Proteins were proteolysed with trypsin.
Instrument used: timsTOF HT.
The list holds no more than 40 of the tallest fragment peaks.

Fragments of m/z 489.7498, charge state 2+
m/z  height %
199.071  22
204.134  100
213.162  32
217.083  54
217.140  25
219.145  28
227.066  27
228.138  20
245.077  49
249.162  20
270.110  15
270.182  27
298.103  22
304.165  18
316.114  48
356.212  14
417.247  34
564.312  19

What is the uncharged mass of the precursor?
It comes to 977.485 Da, via (m/z − 1.00728) × 2.

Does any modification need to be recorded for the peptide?
Negative.

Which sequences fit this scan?
EDAVFLER
How sure: very strong

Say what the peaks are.
304.165 y2 +ER; 417.247 y3 +L; 564.312 y4 +F; 245.077 b2 +ED; 316.114 b3 +A; 227.066 b2-H2O; 298.103 b3-H2O; 217.083 a2

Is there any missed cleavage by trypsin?
Zero missed sites.

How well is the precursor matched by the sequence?
The deviation from the calculated m/z of 489.7482 is +3.3 ppm.

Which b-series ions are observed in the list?
b2 and b3.